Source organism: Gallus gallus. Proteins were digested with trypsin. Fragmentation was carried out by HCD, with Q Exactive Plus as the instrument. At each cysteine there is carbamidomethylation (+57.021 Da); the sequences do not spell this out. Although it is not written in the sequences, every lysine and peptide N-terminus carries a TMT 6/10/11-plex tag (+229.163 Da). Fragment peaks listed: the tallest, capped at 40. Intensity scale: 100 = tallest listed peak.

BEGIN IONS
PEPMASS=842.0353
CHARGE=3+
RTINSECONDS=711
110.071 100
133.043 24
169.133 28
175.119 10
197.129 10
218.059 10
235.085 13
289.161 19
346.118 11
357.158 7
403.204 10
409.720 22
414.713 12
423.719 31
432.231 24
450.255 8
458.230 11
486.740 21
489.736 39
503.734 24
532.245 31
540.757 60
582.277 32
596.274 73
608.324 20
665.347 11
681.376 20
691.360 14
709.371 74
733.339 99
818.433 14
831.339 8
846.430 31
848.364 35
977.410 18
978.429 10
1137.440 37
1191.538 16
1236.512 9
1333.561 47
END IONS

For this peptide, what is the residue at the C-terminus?
That is arginine (R).

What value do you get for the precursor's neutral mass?
Result 2523.084 Da; calc: (m/z − 1.00728) × 3.

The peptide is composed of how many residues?
Peptide length = 21 residues.

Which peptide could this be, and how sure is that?
GYTGTHCGQPVCEN[Deamidated]GCLNGGR
Probability: 99%

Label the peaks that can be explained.
m/z 175.119: y1 +R
m/z 289.161: y3 +GG
m/z 403.204: y4 +N
m/z 733.339: y7 +GCL
m/z 848.364: y8 +N[Deamidated]
m/z 977.410: y9 +E
m/z 1137.440: y10 +C
m/z 1236.512: y11 +V
m/z 1333.561: y12 +P
m/z 450.255: b2 +GY
m/z 608.324: b4 +TG
m/z 709.371: b5 +T
m/z 846.430: b6 +H
m/z 423.719: b6(2+)
m/z 503.734: b7(2+) +C
m/z 532.245: b8(2+) +G
m/z 1191.538: b9 +Q
m/z 596.274: b9(2+)
m/z 831.339: y8-NH3
m/z 691.360: b5-H2O
m/z 414.713: b6-H2O(2+)
m/z 681.376: a5
m/z 818.433: a6
m/z 169.133: int. PV-CO
m/z 197.129: int. PV
m/z 218.059: int. CG
m/z 346.118: int. CGQ
m/z 357.158: int. PVC
m/z 110.071: imm(H)
m/z 133.043: imm(C(cam))

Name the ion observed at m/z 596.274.
The peak at m/z 596.274 is assigned to b9(2+), which represents the first 9 residues (GYTGTHCGQ), charge 2+.